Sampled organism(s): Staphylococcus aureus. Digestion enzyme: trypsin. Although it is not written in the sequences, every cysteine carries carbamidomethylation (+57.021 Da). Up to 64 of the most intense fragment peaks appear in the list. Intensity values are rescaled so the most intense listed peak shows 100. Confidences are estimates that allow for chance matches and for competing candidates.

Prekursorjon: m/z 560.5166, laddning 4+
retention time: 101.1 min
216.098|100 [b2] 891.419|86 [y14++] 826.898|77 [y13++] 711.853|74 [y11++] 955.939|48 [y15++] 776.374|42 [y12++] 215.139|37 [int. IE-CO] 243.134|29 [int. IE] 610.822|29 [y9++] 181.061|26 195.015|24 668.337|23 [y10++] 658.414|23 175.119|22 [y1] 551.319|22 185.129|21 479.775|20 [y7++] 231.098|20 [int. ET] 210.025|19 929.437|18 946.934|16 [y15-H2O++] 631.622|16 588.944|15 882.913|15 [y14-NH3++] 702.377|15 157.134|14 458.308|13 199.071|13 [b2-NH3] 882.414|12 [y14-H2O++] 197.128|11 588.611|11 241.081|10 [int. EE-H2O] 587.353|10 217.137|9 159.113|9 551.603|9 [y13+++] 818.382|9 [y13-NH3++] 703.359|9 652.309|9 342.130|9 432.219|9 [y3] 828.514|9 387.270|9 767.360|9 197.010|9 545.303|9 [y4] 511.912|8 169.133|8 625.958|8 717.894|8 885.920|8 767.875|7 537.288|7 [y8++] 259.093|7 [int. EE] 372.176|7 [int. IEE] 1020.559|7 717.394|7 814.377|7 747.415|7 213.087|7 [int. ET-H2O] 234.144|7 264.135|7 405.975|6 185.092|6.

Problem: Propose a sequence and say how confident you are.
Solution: SQIEETESDFDREKLQER
How sure: almost certain, 99%

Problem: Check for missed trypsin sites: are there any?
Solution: The enzyme failed to cut after R12 and K14, giving a count of 2.

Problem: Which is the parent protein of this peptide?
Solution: Chaperonin GroEL (groEL, Q08854), residues 350 to 367; the same sequence is also encoded elsewhere (other genes: 6).

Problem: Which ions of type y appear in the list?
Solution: y1, y3, y4, y7, y8, y9, y10, y11, y12, y13, y14 and y15.